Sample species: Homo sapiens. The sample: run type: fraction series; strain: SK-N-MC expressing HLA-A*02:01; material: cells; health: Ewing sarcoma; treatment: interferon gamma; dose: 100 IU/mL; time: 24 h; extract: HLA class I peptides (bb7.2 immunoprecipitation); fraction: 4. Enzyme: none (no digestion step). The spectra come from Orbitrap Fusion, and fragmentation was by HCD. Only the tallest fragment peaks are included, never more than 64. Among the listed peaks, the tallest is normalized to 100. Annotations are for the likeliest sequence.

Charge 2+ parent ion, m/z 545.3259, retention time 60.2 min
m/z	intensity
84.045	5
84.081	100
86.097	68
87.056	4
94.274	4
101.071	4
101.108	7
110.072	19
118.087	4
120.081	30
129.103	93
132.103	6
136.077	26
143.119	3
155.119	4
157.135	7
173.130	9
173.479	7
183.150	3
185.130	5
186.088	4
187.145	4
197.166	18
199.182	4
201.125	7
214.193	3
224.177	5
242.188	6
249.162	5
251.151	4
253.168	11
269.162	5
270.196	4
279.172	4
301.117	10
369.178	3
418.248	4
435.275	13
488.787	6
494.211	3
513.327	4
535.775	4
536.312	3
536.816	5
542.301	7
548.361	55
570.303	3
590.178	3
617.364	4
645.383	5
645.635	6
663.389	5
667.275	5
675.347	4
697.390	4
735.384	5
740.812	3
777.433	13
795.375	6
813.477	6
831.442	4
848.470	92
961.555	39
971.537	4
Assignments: 84.081: imm. K-NH3; 86.097: imm. L/I; 87.056: imm. N; 101.108: a(1); 120.081: imm. F; 132.103: y(1); 157.135: int IA-CO; 185.130: int IA; 186.088: int AN; 214.193: a(2); 224.177: b(2)-H2O; 242.188: b(2); 270.196: int IR; 279.172: y(2); 301.117: int AND; 418.248: y(3)-NH3; 435.275: y(3); 536.816: p-NH3++; 542.301: b(5); 548.361: y(4); 645.383: y(5)-H2O; 663.389: y(5); 777.433: y(6); 831.442: y(7)-NH3; 848.470: y(7); 961.555: y(8)
Rank 1: KIANDIRFL - confident
Mass error: +2.8 ppm
Explained intensity: 62%
Cleavages seen: 8 of 8
Neutral mass: 1088.637 Da